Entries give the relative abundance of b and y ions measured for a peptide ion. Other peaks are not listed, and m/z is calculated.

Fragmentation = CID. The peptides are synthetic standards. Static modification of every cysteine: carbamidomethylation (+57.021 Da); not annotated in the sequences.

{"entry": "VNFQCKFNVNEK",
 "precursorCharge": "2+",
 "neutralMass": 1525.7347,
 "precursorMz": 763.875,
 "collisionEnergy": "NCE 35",
 "mz_array": [276.155,361.187,390.198,489.246,519.745,569.279,583.785,603.310,626.301,649.276,657.319,690.822,714.340,750.378,777.371,878.473,924.440,1038.483,1137.551,1166.562,1251.594,1313.631,1380.636],
 "intensity_array": [0.08,0.08,0.25,0.16,0.04,0.03,0.07,0.26,0.03,0.15,1.00,0.09,0.42,0.37,0.05,0.24,0.19,0.62,0.27,0.15,0.11,0.12,0.12],
 "ion": ["y2","b3","y3","b4","b8^2+","b9^2+","y9^2+","y5","b10^2+","b5","y10^2+","b11^2+","y11^2+","y6","b6","y7","b7","b8","b9","y9","b10","y10","b11"]}

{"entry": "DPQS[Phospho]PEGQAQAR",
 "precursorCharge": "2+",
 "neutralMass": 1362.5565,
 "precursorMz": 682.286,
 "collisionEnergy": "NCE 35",
 "mz_array": [246.156,341.146,374.215,428.717,445.252,508.144,512.216,573.310,576.246,605.197,624.772,630.332,734.239,759.374,791.261,856.427,919.319,990.356,1023.426,1118.415,1189.452],
 "intensity_array": [0.06,0.04,0.07,0.03,0.19,0.04,0.03,0.06,0.18,0.02,1.00,0.19,0.08,0.02,0.03,0.45,0.06,0.02,0.12,0.04,0.03],
 "ion": ["y2","b3","y3","y8^2+","y4","b4","y9^2+","y5","y10^2+","b5","y11^2+","y6","b6","y7","b7","y8","b8","b9","y9","b10","b11"]}

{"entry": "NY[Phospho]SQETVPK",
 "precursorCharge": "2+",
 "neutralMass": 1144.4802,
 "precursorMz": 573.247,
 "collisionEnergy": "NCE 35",
 "mz_array": [244.166,343.234,358.080,444.282,445.112,516.226,701.383,702.213,788.415,803.261,902.329,999.382,1031.444],
 "intensity_array": [0.56,0.10,0.57,0.14,0.08,0.03,0.15,0.12,1.00,0.05,0.36,0.02,0.07],
 "ion": ["y2","y3","b2","y4","b3","y8^2+","y6","b5","y7","b6","b7","b8","y8"]}

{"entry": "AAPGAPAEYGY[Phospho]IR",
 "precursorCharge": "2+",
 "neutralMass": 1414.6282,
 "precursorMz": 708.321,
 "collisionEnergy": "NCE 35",
 "mz_array": [368.193,524.729,588.254,637.284,665.325,751.317,1048.450],
 "intensity_array": [0.05,0.01,0.01,1.00,0.01,0.01,0.16],
 "ion": ["b5","y8^2+","y4","y11^2+","b8","y5","y8"]}

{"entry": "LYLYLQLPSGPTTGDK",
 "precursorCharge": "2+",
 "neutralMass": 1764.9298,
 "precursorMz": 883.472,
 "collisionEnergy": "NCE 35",
 "mz_array": [277.155,319.161,390.239,420.209,553.302,618.309,666.386,675.331,688.856,745.398,762.363,794.445,826.930,859.416,907.529,972.500,1004.582,1091.614,1100.558,1148.635,1213.642,1245.688,1346.735,1376.706,1447.783,1489.790,1619.832],
 "intensity_array": [0.03,0.03,0.06,0.01,0.08,0.04,0.12,0.05,0.04,0.12,0.05,0.20,0.01,1.00,0.38,0.30,0.03,0.05,0.15,0.03,0.09,0.01,0.01,0.07,0.02,0.01,0.02],
 "ion": ["b2","y3","b3","y4","b4","y6","b5","y7","y13^2+","y14^2+","y8","b6","y15^2+","y9","b7","y10","b8","b9","y11","b10","y12","b11","b12","y13","b13","y14","b15"]}